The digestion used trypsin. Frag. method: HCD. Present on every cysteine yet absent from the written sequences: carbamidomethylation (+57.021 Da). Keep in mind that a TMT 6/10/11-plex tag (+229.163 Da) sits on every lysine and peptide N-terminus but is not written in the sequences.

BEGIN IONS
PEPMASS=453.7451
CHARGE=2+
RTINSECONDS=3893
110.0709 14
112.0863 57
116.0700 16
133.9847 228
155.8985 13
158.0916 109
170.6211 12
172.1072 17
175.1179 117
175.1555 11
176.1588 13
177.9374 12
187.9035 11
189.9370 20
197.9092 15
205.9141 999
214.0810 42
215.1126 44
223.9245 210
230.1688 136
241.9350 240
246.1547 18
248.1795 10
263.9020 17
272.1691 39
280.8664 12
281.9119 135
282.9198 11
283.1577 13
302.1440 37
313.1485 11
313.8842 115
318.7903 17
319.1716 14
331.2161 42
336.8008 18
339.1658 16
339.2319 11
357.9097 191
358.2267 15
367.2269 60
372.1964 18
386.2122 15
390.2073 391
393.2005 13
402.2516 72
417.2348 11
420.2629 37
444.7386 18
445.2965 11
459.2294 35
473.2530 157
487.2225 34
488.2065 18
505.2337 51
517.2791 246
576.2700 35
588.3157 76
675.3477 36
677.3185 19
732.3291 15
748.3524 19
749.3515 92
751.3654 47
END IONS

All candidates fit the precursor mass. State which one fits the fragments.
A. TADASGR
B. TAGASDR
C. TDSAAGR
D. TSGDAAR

Answer: A

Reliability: very high
Ion assignments: 112.0863 is immonium R-NH3 | 158.0916 is y_1-NH3 | 175.1179 is y_1 | 215.1126 is y_2-NH3 | 230.1688 is tag ion | 302.1440 is y_3-NH3 | 319.1716 is y_3 | 331.2161 is b_1 | 372.1964 is y_4-H2O | 390.2073 is y_4 | 402.2516 is b_2 | 444.7386 is precursor-H2O²⁺ | 487.2225 is y_5-H2O | 488.2065 is y_5-NH3 | 505.2337 is y_5 | 517.2791 is b_3 | 576.2700 is y_6 | 588.3157 is b_4 | 675.3477 is b_5